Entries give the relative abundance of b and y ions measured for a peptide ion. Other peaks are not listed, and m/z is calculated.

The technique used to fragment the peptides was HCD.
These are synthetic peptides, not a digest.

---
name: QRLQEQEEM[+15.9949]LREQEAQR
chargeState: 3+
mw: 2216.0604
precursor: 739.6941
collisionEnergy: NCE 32
peakList:
  175.119: 1.00  # y(1)
  285.167: 0.31  # b(2)
  303.178: 0.10  # y(2)
  374.215: 0.75  # y(3)
  392.209: 0.06  # b(6)++
  398.251: 0.07  # b(3)
  456.730: 0.10  # b(7)++
  458.733: 0.09  # y(7)++
  503.257: 0.12  # y(4)
  515.275: 0.20  # y(8)++
  521.252: 0.07  # b(8)++
  526.310: 0.14  # b(4)
  588.793: 0.22  # y(9)++
  631.316: 0.32  # y(5)
  653.314: 0.39  # y(10)++
  655.352: 0.46  # b(5)
  717.836: 0.10  # y(11)++
  729.362: 0.11  # b(11)++
  760.358: 0.38  # y(6)
  781.865: 0.30  # y(12)++
  783.411: 0.18  # b(6)
  793.883: 0.09  # b(12)++
  846.386: 0.18  # y(13)++
  910.416: 0.09  # y(14)++
  912.453: 0.44  # b(7)
  922.434: 0.43  # b(14)++
  957.952: 0.19  # b(15)++
  966.958: 0.27  # y(15)++
  1021.982: 0.27  # b(16)++
  1041.496: 0.24  # b(8)
  1188.531: 0.05  # b(9)

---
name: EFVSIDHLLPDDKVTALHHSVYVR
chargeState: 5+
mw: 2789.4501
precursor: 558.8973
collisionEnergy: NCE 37
peakList:
  175.119: 0.36  # y(1)
  274.187: 0.06  # y(2)
  277.118: 0.12  # b(2)
  380.709: 0.50  # y(6)++
  437.251: 0.12  # y(3)
  449.238: 0.38  # y(7)++
  505.780: 0.10  # y(8)++
  508.948: 0.12  # y(13)+++
  536.319: 0.23  # y(4)
  541.299: 0.14  # y(9)++
  579.641: 0.17  # y(15)+++
  591.823: 0.70  # y(10)++
  617.336: 0.08  # y(16)+++
  623.351: 1.00  # y(5)
  641.357: 0.43  # y(11)++
  691.335: 0.04  # b(12)++
  705.404: 0.07  # y(12)++
  760.410: 0.79  # y(6)
  762.918: 0.08  # y(13)++
  820.431: 0.08  # y(14)++
  868.958: 0.22  # y(15)++
  897.469: 0.30  # y(7)
  925.500: 0.06  # y(16)++
  1010.553: 0.11  # y(8)
  1081.590: 0.08  # y(9)
  1182.638: 0.14  # y(10)

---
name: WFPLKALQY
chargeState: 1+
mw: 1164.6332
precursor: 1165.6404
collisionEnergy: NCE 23
peakList:
  544.292: 0.07  # b(4)
  622.356: 0.20  # y(5)
  672.387: 0.17  # b(5)
  743.424: 0.41  # b(6)
  832.493: 1.00  # y(7)
  856.508: 0.82  # b(7)
  979.561: 0.04  # y(8)
  984.567: 0.99  # b(8)

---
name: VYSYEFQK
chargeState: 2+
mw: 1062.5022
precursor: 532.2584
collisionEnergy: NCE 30
peakList:
  147.113: 0.03  # y(1)
  263.139: 0.17  # b(2)
  275.171: 0.07  # y(2)
  350.171: 0.02  # b(3)
  422.240: 0.14  # y(3)
  482.724: 0.02  # y(7)++
  551.282: 0.09  # y(4)
  714.346: 0.14  # y(5)
  801.378: 1.00  # y(6)
  964.441: 0.30  # y(7)

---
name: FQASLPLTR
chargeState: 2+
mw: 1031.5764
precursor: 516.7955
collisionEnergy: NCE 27
peakList:
  175.119: 0.01  # y(1)
  243.655: 0.01  # y(4)++
  276.134: 0.50  # b(2)
  300.197: 0.01  # y(5)++
  347.171: 0.10  # b(3)
  434.203: 0.01  # b(4)
  443.261: 0.03  # y(8)++
  486.303: 0.30  # y(4)
  547.287: 0.01  # b(5)
  599.388: 0.07  # y(5)
  686.420: 0.27  # y(6)
  757.457: 1.00  # y(7)
  885.515: 0.02  # y(8)

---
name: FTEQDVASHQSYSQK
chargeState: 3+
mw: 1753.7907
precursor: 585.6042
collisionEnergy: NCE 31
peakList:
  147.113: 0.49  # y(1)
  249.123: 0.36  # b(2)
  275.171: 0.10  # y(2)
  362.203: 0.11  # y(3)
  439.212: 0.14  # y(7)++
  482.728: 0.15  # y(8)++
  518.246: 0.27  # y(9)++
  567.781: 0.46  # y(10)++
  612.299: 0.19  # y(5)
  625.294: 0.48  # y(11)++
  689.323: 0.48  # y(12)++
  740.357: 0.15  # y(6)
  753.845: 1.00  # y(13)++
  804.368: 0.68  # y(14)++
  877.416: 0.17  # y(7)
  878.389: 0.16  # b(8)
  964.448: 0.15  # y(8)
  1035.485: 0.24  # y(9)

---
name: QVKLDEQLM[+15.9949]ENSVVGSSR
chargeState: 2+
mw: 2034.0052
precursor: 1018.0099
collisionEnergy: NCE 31
peakList:
  175.119: 0.16  # y(1)
  228.134: 0.30  # b(2)
  262.151: 0.17  # y(2)
  349.183: 0.07  # y(3)
  356.229: 0.06  # b(3)
  406.204: 1.00  # y(4)
  469.313: 0.28  # b(4)
  505.273: 0.68  # y(5)
  584.340: 0.25  # b(5)
  604.341: 0.17  # y(6)
  691.373: 0.20  # y(7)
  713.383: 0.20  # b(6)
  805.416: 0.38  # y(8)
  841.441: 0.07  # b(7)
  904.446: 0.87  # y(16)++
  934.459: 0.48  # y(9)
  953.981: 0.05  # y(17)++
  954.525: 0.24  # b(8)
  1081.494: 0.44  # y(10)
  1194.578: 0.37  # y(11)
  1322.637: 0.21  # y(12)
  1451.679: 0.23  # y(13)
  1566.706: 0.23  # y(14)
  1679.791: 0.09  # y(15)

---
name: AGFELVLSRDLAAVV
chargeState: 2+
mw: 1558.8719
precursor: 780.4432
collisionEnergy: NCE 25
peakList:
  118.086: 0.11  # y(1)
  217.155: 0.50  # y(2)
  288.192: 0.16  # y(3)
  405.177: 0.13  # b(4)
  544.790: 0.13  # b(10)++
  587.340: 0.17  # y(6)
  601.332: 0.31  # b(11)++
  617.329: 0.12  # b(6)
  636.851: 1.00  # b(12)++
  672.370: 0.53  # b(13)++
  721.904: 0.21  # b(14)++
  730.413: 0.20  # b(7)
  830.473: 0.16  # y(8)
  943.557: 0.25  # y(9)
  1042.625: 0.19  # y(10)
  1088.573: 0.17  # b(10)
  1201.658: 0.23  # b(11)
  1272.695: 0.47  # b(12)
  1343.732: 0.61  # b(13)

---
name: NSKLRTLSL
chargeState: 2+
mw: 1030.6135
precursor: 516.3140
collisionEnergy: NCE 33
peakList:
  132.102: 0.48  # y(1)
  202.082: 0.25  # b(2)
  219.134: 0.77  # y(2)
  407.251: 0.08  # b(7)++
  415.777: 0.27  # y(7)++
  443.261: 0.06  # b(4)
  450.767: 0.15  # b(8)++
  459.293: 0.41  # y(8)++
  589.367: 0.44  # y(5)
  700.410: 0.06  # b(6)
  702.451: 1.00  # y(6)
  813.494: 0.18  # b(7)
  830.546: 0.53  # y(7)
  900.526: 0.10  # b(8)
  917.578: 0.24  # y(8)

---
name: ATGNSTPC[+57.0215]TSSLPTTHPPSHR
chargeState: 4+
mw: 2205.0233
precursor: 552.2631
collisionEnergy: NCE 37
peakList:
  173.092: 0.13  # b(2)
  175.119: 0.12  # y(1)
  297.161: 0.13  # y(5)++
  343.846: 0.10  # y(9)+++
  365.691: 0.07  # y(6)++
  466.738: 0.06  # y(8)++
  496.263: 0.11  # y(4)
  515.265: 0.63  # y(9)++
  593.315: 1.00  # y(5)
  615.323: 0.10  # y(11)++
  658.839: 0.11  # y(12)++
  709.363: 0.04  # y(13)++
  730.374: 0.14  # y(6)
  831.422: 0.05  # y(7)
  837.904: 0.06  # y(15)++
  932.470: 0.06  # y(8)
  1029.522: 0.27  # y(9)

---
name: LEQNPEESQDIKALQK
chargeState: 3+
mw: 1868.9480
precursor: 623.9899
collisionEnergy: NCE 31
peakList:
  147.113: 0.07  # y(1)
  243.134: 0.28  # b(2)
  275.171: 0.06  # y(2)
  350.739: 0.05  # y(6)++
  371.193: 0.10  # b(3)
  388.255: 0.06  # y(3)
  408.253: 0.01  # y(7)++
  459.293: 0.13  # y(4)
  485.235: 0.07  # b(4)
  515.798: 0.07  # y(9)++
  580.320: 0.08  # y(10)++
  587.388: 0.11  # y(5)
  644.841: 0.07  # y(11)++
  693.367: 1.00  # y(12)++
  700.472: 0.07  # y(6)
  750.389: 0.27  # y(13)++
  814.418: 0.10  # y(14)++
  815.499: 0.06  # y(7)
  862.429: 0.01  # b(15)++
  878.939: 0.06  # y(15)++
  943.557: 0.05  # y(8)
  1030.589: 0.14  # y(9)
  1159.632: 0.08  # y(10)
  1288.674: 0.03  # y(11)
  1385.727: 0.06  # y(12)

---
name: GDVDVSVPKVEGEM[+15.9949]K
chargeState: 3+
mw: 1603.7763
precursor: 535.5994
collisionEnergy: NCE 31
peakList:
  147.113: 0.29  # y(1)
  173.056: 0.21  # b(2)
  272.124: 0.12  # b(3)
  294.148: 0.13  # y(2)
  387.151: 0.26  # b(4)
  467.239: 1.00  # y(8)++
  480.212: 0.09  # y(4)
  486.219: 0.06  # b(5)
  516.773: 0.10  # y(9)++
  560.289: 0.39  # y(10)++
  609.255: 0.13  # y(5)
  609.824: 0.36  # y(11)++
  667.337: 0.95  # y(12)++
  708.323: 0.20  # y(6)
  716.871: 0.16  # y(13)++
  836.418: 0.10  # y(7)
  933.471: 0.78  # y(8)
  1119.571: 0.06  # y(10)

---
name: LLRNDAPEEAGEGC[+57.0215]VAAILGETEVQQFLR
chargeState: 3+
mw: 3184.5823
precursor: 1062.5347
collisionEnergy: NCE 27
peakList:
  175.119: 0.12  # y(1)
  227.175: 0.01  # b(2)
  288.203: 0.09  # y(2)
  383.277: 0.02  # b(3)
  435.271: 0.13  # y(3)
  497.319: 0.01  # b(4)
  510.777: 0.01  # y(8)++
  519.764: 0.01  # b(9)++
  555.283: 0.01  # b(10)++
  563.330: 0.17  # y(4)
  583.794: 0.02  # b(11)++
  603.809: 0.02  # y(10)++
  612.346: 0.07  # b(5)
  648.315: 0.06  # b(12)++
  660.351: 0.05  # y(11)++
  676.826: 0.03  # b(13)++
  683.383: 0.25  # b(6)
  691.389: 0.22  # y(5)
  716.893: 0.02  # y(12)++
  756.841: 0.11  # b(14)++
  780.436: 0.01  # b(7)
  790.457: 0.18  # y(6)
  806.375: 0.13  # b(15)++
  841.894: 0.29  # b(16)++
  877.412: 0.56  # b(17)++
  909.479: 0.05  # b(8)
  919.500: 0.17  # y(7)
  933.954: 0.27  # b(18)++
  945.991: 0.01  # y(17)++
  990.496: 0.08  # b(19)++
  1010.512: 0.02  # y(18)++
  1019.007: 0.04  # b(20)++
  1020.547: 0.26  # y(8)
  1038.521: 0.09  # b(9)
  1074.541: 0.01  # y(20)++
  1083.528: 0.02  # b(21)++
  1109.559: 0.12  # b(10)
  1134.052: 0.02  # b(22)++
  1149.590: 0.20  # y(9)
  1166.580: 0.04  # b(11)
  1198.574: 0.02  # b(23)++
  1206.611: 1.00  # y(10)
  1248.108: 0.01  # b(24)++
  1252.110: 0.03  # y(23)++
  1295.623: 0.06  # b(12)
  1319.695: 0.47  # y(11)
  1352.644: 0.03  # b(13)
  1376.166: 0.01  # b(26)++
  1432.779: 0.12  # y(12)
  1449.701: 0.01  # b(27)++
  1503.817: 0.10  # y(13)
  1512.675: 0.02  # b(14)
  1574.854: 0.09  # y(14)
  1611.743: 0.03  # b(15)
  1673.922: 0.01  # y(15)
  1682.780: 0.03  # b(16)
  1753.817: 0.04  # b(17)
  1866.901: 0.03  # b(18)
  1979.985: 0.01  # b(19)

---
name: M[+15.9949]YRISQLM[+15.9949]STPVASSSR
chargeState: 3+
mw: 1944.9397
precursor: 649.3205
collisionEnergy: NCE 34
peakList:
  175.119: 0.14  # y(1)
  349.183: 0.03  # y(3)
  352.190: 0.12  # y(7)++
  398.195: 0.10  # b(6)++
  436.215: 0.09  # y(4)
  446.230: 0.04  # y(9)++
  454.737: 0.08  # b(7)++
  467.207: 0.03  # b(3)
  507.252: 0.25  # y(5)
  528.254: 0.05  # b(8)++
  576.290: 0.03  # y(11)++
  580.291: 0.03  # b(4)
  606.321: 0.13  # y(6)
  640.319: 0.03  # y(12)++
  667.323: 0.06  # b(5)
  703.373: 1.00  # y(7)
  795.382: 0.33  # b(6)
  804.421: 0.07  # y(8)
  891.453: 0.20  # y(9)
  908.466: 0.20  # b(7)
  1038.488: 0.04  # y(10)
  1055.501: 0.05  # b(8)
  1151.573: 0.02  # y(11)